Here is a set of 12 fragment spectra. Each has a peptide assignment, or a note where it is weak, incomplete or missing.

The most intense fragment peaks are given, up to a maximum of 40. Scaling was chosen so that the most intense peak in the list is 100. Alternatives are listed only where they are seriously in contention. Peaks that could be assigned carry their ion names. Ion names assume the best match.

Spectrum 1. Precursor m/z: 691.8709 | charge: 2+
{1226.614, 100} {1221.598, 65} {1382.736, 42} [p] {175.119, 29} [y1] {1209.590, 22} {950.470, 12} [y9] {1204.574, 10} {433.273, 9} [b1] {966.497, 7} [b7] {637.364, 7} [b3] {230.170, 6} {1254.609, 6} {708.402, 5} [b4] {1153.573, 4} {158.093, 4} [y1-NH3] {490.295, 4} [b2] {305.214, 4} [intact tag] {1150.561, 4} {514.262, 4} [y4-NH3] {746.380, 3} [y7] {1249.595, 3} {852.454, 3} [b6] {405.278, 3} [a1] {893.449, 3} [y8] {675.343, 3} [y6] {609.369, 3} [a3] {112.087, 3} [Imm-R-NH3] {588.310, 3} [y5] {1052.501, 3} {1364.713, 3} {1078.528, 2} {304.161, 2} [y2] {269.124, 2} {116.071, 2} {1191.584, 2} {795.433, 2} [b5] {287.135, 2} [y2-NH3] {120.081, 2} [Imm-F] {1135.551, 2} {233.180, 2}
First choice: (+304.21)-QGFASGNLER
P(correct): 0.99
PTMs: a TMTpro tag on the N-terminus | Theoretical neutral mass: 1381.7275 Da | Precursor mass error: -0.2 ppm | Explained intensity: 40%

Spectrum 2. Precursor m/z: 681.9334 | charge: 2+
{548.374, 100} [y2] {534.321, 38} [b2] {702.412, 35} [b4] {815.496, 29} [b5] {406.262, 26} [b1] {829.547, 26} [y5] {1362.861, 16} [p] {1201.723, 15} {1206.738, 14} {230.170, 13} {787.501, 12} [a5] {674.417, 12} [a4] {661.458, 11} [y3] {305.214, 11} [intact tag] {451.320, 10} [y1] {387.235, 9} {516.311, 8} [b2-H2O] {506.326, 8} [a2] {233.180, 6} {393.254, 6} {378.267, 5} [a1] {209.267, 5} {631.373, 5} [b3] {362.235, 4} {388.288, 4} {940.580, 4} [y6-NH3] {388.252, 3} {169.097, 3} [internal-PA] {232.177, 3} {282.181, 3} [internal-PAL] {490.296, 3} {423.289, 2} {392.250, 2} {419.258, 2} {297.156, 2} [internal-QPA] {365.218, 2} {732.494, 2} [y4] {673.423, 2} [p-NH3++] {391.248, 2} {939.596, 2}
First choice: (+304.21)-TQPALPK(+304.21)
P(correct): 0.99
PTMs: a TMTpro tag on the N-terminus and a TMTpro tag on K7 | Theoretical neutral mass: 1361.8528 Da | Precursor mass error: -0.4 ppm | Explained intensity: 79%

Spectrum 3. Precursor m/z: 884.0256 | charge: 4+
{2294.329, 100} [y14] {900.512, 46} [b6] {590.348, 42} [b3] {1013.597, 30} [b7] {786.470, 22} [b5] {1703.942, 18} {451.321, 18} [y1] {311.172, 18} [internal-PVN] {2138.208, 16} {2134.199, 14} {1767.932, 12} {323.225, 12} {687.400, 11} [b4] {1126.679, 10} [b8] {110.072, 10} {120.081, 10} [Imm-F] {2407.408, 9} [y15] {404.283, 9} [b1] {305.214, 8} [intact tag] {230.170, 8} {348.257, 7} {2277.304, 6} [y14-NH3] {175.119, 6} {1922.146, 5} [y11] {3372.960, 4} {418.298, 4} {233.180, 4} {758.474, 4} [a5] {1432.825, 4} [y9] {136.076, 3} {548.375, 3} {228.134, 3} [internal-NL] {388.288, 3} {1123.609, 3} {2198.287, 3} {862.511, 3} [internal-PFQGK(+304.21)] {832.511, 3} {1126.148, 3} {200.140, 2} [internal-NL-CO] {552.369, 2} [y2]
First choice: (+304.21)-VGEPVNLLIPFQGK(+304.21)PRPQVTW(+15.99)TK(+304.21)
P(correct): 0.45
Runners-up: (+304.21)-VGEPVNLLIPFQGK(+304.21)PRP(+15.99)QVTWTK(+304.21), probability 0.15; (+304.21)-VGEPVNLLIPFQGK(+304.21)P(+15.99)RPQVTWTK(+304.21), probability 0.15
These differ only in where the modification sits.

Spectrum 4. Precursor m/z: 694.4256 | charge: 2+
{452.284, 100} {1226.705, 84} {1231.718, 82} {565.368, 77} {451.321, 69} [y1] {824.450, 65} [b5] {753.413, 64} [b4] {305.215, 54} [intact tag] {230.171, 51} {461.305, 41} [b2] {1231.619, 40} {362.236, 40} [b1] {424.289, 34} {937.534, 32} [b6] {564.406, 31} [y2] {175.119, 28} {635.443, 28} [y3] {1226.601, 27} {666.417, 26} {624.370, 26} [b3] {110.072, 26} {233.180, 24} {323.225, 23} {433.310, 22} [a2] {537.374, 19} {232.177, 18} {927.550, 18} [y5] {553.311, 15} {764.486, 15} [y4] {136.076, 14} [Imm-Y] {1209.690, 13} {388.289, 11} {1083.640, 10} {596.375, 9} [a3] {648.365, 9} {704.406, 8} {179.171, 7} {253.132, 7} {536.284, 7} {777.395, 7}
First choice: (+304.21)-GVYEALK(+304.21)
P(correct): 0.99
PTMs: a TMTpro tag on the N-terminus and a TMTpro tag on K7 | Theoretical neutral mass: 1386.8368 Da | Precursor mass error: -0.1 ppm | Explained intensity: 41%

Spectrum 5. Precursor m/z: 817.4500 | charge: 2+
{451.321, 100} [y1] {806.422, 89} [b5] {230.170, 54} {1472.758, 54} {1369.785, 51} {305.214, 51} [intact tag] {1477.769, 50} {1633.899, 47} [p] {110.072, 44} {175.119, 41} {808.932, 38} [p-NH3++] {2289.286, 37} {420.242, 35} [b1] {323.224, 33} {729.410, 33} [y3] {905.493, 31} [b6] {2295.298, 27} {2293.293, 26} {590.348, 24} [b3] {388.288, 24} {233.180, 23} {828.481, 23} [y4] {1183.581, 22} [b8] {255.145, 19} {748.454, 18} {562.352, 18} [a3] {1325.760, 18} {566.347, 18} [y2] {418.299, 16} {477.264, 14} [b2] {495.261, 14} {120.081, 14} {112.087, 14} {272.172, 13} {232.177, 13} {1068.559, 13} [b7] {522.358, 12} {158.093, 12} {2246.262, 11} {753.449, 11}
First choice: (+304.21)-DGLTDVYN(+0.98)K(+304.21)
P(correct): 0.99
PTMs: a TMTpro tag on the N-terminus, deamidation on N8 and a TMTpro tag on K9 | Theoretical neutral mass: 1632.8856 Da | Precursor mass error: -0.1 ppm | Explained intensity: 46%

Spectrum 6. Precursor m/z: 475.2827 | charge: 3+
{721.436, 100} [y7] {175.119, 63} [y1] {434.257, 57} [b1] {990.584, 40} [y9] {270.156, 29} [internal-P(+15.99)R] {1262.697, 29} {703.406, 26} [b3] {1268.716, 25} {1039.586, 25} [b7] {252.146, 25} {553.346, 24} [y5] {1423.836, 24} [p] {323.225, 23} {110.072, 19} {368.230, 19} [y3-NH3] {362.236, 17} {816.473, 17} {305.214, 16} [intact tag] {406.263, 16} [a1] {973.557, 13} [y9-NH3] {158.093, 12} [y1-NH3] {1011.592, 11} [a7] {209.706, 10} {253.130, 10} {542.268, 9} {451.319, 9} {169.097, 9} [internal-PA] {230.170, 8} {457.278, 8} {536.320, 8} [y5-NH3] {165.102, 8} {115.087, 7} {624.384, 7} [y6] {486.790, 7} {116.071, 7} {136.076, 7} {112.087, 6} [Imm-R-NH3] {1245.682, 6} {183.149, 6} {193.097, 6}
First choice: (+304.21)-EP(+15.99)RPAPAPIR
P(correct): 0.75

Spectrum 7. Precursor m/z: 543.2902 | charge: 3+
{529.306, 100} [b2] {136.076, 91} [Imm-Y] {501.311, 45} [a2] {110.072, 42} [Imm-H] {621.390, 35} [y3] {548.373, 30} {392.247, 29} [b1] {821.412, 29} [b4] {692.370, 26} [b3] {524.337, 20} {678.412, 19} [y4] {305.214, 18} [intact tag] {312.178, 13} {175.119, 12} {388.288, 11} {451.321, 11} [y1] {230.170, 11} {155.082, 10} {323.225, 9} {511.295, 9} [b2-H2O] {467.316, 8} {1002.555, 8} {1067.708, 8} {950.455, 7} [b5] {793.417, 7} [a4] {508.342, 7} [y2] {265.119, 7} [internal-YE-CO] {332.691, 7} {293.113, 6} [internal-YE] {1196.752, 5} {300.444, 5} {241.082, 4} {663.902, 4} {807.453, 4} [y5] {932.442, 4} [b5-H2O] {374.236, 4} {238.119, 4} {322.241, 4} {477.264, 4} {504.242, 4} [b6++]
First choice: (+304.21)-SHYEEGP(+15.99)GK(+304.21)
P(correct): 0.70

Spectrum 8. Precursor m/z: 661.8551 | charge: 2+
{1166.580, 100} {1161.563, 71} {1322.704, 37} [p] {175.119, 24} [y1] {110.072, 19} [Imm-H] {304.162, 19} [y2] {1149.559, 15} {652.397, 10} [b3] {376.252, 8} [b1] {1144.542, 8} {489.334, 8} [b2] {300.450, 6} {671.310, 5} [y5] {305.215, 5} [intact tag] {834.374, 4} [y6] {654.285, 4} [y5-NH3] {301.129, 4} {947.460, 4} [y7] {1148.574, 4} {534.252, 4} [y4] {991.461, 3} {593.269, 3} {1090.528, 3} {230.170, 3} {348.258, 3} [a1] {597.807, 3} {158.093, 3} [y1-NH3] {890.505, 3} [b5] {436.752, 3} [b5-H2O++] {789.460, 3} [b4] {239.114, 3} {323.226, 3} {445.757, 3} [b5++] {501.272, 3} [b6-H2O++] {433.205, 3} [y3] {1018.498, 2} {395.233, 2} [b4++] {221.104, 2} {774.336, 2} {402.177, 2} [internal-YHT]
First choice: (+304.21)-ALYHTEER
P(correct): 0.99
PTMs: a TMTpro tag on the N-terminus | Theoretical neutral mass: 1321.6951 Da | Precursor mass error: +0.4 ppm | Explained intensity: 43%

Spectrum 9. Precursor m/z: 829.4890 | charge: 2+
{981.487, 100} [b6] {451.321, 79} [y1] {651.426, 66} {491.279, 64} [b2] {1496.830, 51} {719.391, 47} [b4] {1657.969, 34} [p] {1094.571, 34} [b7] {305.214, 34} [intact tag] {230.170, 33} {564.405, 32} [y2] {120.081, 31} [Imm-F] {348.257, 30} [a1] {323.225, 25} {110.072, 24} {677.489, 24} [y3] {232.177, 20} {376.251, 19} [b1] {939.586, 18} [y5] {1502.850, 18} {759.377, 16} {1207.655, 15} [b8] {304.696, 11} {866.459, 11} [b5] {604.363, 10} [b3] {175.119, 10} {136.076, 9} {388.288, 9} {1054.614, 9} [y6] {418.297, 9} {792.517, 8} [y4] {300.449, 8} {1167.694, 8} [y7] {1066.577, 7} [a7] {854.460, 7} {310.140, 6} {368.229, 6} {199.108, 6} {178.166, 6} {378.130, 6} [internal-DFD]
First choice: (+304.21)-ADIDFDIIK(+304.21)
P(correct): 0.99
PTMs: a TMTpro tag on the N-terminus and a TMTpro tag on K9 | Theoretical neutral mass: 1656.9584 Da | Precursor mass error: +3.1 ppm | Explained intensity: 65%

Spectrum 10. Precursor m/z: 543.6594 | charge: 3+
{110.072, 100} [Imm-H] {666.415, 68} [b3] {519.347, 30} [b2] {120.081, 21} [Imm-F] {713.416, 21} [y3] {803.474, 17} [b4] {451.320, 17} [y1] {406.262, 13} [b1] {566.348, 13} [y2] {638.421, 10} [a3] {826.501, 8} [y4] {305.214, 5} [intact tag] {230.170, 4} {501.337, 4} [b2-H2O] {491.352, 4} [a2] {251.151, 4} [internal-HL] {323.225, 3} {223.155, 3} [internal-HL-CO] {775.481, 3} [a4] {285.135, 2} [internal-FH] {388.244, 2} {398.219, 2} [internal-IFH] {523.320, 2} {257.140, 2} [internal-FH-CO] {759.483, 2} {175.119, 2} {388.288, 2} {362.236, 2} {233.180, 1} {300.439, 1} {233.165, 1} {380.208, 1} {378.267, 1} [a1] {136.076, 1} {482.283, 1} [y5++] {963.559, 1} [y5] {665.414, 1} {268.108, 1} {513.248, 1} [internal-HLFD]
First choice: (+304.21)-TIFHLFDK(+304.21)
P(correct): 0.99
PTMs: a TMTpro tag on the N-terminus and a TMTpro tag on K8 | Theoretical neutral mass: 1627.9583 Da | Precursor mass error: -1.2 ppm | Explained intensity: 93%

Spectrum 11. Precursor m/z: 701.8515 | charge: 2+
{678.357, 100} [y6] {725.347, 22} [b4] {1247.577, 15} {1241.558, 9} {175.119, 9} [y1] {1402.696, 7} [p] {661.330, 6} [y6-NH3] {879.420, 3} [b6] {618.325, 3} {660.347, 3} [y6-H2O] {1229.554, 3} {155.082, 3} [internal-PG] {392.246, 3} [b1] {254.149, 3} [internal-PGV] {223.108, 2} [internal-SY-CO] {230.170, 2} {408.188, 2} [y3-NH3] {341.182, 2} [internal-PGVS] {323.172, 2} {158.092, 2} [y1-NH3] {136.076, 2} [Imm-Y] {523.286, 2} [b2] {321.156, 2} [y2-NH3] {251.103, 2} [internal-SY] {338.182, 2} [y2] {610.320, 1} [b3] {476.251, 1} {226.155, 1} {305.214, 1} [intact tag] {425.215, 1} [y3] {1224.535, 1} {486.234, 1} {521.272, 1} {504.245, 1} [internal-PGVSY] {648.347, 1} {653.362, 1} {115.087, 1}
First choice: (+304.21)-SMSDPGVSYR
P(correct): 0.99
PTMs: a TMTpro tag on the N-terminus | Theoretical neutral mass: 1401.6883 Da | Precursor mass error: +0.1 ppm | Explained intensity: 80%

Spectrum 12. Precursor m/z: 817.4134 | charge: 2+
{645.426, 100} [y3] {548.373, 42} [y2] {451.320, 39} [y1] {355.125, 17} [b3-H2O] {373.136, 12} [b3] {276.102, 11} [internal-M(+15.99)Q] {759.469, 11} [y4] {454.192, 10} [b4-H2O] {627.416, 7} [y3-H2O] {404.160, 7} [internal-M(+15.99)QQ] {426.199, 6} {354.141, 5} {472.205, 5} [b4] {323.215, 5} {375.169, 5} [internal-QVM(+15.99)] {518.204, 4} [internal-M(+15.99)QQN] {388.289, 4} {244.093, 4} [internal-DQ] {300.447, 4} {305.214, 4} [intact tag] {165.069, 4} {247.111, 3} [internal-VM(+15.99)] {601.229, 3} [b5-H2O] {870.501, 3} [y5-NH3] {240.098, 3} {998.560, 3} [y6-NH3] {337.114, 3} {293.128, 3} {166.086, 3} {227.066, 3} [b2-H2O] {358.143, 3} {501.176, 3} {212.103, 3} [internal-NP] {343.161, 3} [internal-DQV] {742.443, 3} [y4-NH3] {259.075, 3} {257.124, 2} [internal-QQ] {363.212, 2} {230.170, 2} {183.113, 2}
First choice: EDQVM(+15.99)QQNPPK(+304.21)
P(correct): 0.99
PTMs: oxidation on M5 and a TMTpro tag on K11 | Theoretical neutral mass: 1632.8102 Da | Precursor mass error: +1.2 ppm | Explained intensity: 85%

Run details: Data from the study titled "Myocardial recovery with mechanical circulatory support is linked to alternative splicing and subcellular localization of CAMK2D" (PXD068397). The sample was obtained from Homo sapiens. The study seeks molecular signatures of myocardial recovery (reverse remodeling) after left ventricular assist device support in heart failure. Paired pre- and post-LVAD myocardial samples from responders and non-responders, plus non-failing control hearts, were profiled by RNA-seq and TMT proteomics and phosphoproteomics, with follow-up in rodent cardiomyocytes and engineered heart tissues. For digestion, trypsin was used. Spectrometer: Q Exactive HF-X. Charge deconvolution was applied to those fragments whose charge was readable.